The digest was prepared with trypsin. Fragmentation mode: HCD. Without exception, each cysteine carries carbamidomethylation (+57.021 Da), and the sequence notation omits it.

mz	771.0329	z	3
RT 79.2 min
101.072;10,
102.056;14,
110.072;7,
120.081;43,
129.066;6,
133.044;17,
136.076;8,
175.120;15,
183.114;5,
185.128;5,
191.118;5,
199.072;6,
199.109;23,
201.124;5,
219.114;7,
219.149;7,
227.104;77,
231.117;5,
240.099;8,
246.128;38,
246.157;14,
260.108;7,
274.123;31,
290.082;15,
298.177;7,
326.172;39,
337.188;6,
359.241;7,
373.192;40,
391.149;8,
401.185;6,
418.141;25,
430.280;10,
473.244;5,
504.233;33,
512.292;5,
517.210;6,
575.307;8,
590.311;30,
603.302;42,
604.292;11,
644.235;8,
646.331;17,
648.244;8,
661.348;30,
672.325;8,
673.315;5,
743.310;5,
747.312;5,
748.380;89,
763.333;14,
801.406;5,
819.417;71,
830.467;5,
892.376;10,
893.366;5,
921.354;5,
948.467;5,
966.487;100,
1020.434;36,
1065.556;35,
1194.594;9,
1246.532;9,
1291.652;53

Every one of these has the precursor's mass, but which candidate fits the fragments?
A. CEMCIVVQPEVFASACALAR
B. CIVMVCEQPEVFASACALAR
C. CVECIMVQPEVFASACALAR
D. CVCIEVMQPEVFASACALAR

Answer: B (CIVMVCEQPEVFASACALAR).

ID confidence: confident
Fragment assignments: 101.072 -> imm(Q); 102.056 -> imm(E); 120.081 -> imm(F); 133.044 -> a1; 175.120 -> y1; 185.128 -> AL internal; 191.118 -> FA-CO internal; 199.109 -> PE-CO internal; 219.114 -> FA internal; 227.104 -> PE internal; 231.117 -> VM internal; 246.128 -> a2; 246.157 -> y2; 260.108 -> VC internal; 274.123 -> b2; 290.082 -> CE internal; 326.172 -> PEV internal; 359.241 -> y3; 373.192 -> b3; 391.149 -> MVC internal; 418.141 -> CEQ internal; 430.280 -> y4; 473.244 -> PEVF internal; 504.233 -> b4; 517.210 -> VCEQ internal; 575.307 -> a5; 590.311 -> y5; 603.302 -> b5; 646.331 -> y12++; 661.348 -> y6; 748.380 -> y7; 763.333 -> b6; 801.406 -> y8-H2O; 819.417 -> y8; 892.376 -> b7; 948.467 -> y9-H2O; 966.487 -> y9; 1020.434 -> b8; 1065.556 -> y10; 1194.594 -> y11; 1246.532 -> b10; 1291.652 -> y12